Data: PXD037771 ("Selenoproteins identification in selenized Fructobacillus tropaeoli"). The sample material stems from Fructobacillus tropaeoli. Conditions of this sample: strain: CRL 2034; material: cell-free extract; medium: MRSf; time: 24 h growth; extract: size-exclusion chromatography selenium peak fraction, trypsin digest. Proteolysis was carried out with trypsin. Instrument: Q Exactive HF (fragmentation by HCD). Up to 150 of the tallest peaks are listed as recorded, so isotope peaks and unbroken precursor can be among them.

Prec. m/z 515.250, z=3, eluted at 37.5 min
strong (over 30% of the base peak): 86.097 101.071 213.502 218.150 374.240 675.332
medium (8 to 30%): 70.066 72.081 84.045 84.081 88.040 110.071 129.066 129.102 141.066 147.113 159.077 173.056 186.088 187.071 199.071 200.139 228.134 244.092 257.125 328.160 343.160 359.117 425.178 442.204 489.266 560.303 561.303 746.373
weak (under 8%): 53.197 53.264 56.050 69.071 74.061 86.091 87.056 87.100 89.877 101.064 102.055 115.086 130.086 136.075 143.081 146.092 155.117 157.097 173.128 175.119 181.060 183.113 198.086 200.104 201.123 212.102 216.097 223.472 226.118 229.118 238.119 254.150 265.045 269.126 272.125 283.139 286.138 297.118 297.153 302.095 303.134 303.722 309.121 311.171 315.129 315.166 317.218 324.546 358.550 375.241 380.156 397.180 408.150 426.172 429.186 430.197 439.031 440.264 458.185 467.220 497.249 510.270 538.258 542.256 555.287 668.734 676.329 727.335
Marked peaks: immonium V = 72.081, y1^2+ = 74.061, immonium Q-NH3 = 84.045, immonium K-NH3 = 84.081, immonium L/I = 86.097, immonium N = 87.056, immonium L/I isotope = 87.100, immonium D = 88.040, y2-NH3^2+ = 101.064, a2 = 101.071, internal AA-CO = 115.086, b2 = 129.066, y1-H2O = 129.102, y1-NH3 = 130.086, internal AA = 143.081, y1 = 147.113, internal GV = 157.097, internal AD-CO = 159.077, internal DG = 173.056, internal GQ = 186.088, internal AD = 187.071, internal QA = 200.104, y2-H2O = 200.139, y2-NH3 = 201.123, y2 = 218.150, internal NI = 228.134, internal ID = 229.118, internal DGA = 244.092, b3 = 257.125, internal DGV = 272.125, internal IDG = 286.138, internal DGAA = 315.129, y3 = 317.218, b4 = 328.160, internal NID = 343.160, internal DADG = 359.117, y4 = 374.240, y4 isotope = 375.241, b5-NH3 = 425.178, b5 = 442.204, y5 = 489.266, b6-NH3 = 538.258, b6 = 555.287, y6 = 560.303, y6 isotope = 561.303, y7 = 675.332, y7 isotope = 676.329, b8 = 727.335, y8 = 746.373
Peptide matches: {"AGQANIDGAADADGVAK": "99%"}
Mods: none
Calculated mass: 1542.7274 Da
Intensity explained: 72%
Bond coverage: 14 of 16
Species: Fructobacillus tropaeoli
Measured neutral mass: 1542.728 Da
Residues the ladder does not order: A1-G2, D7-G8